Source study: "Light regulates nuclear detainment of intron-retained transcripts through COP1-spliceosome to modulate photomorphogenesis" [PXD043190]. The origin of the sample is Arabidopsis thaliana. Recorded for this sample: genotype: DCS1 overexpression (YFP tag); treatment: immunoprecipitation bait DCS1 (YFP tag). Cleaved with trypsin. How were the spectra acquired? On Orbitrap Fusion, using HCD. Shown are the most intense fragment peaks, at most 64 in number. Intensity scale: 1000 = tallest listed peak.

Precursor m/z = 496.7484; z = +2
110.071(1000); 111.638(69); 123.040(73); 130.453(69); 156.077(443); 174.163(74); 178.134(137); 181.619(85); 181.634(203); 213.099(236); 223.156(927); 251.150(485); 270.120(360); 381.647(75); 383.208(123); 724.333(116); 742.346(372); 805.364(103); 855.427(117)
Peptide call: HITGSNIGGH (99%)
Modifications: none; Molecular formula: C41H65N15O14; Calculated mass: 991.4835 Da; Cleavages seen: 6 of 9; Stretches of unproven order: T3-N6
What each peak is: 110.071 is Imm-H, 156.077 is y1, 213.099 is y2, 223.156 is a2, 251.150 is b2, 270.120 is y3, 383.208 is y4, 724.333 is y8-H2O, 742.346 is y8, 855.427 is y9